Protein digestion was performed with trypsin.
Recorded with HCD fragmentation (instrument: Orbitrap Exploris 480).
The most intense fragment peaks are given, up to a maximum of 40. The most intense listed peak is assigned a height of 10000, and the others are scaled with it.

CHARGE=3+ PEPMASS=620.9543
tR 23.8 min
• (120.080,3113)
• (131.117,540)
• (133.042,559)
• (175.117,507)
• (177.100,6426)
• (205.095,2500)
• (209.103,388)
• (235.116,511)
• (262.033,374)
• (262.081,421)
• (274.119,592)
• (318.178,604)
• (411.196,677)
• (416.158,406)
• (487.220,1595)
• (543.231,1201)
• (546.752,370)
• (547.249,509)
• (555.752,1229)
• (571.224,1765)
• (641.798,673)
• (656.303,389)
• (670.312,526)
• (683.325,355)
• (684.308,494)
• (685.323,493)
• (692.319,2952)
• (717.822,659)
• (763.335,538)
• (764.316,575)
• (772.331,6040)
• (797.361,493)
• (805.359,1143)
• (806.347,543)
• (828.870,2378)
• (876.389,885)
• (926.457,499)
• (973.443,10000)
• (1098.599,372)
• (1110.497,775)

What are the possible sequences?
GFIC[+57.0215]TTAHPAGC[+57.0215]EANVR
How sure: secure, 99%

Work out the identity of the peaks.
120.080 F immonium; 133.042 C(cam) immonium; 175.117 y1; 177.100 a2; 205.095 b2; 209.103 int AH; 235.116 int HP; 262.081 int C[+57.0215]T; 274.119 int IC[+57.0215]; 318.178 b3; 411.196 int TTAH; 487.220 y9++; 546.752 y10-H2O++; 555.752 y10++; 641.798 y12++; 692.319 y13++; 763.335 y14-H2O++; 772.331 y14++; 805.359 y7; 828.870 y15++; 876.389 y8; 973.443 y9; 1110.497 y10

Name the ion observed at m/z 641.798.
m/z 641.798, ion y12++, the last 12 residues (TAHPAGCEANVR), charge 2+.

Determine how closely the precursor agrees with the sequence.
That is an error of +0.2 ppm, since the calculated m/z is 620.9542.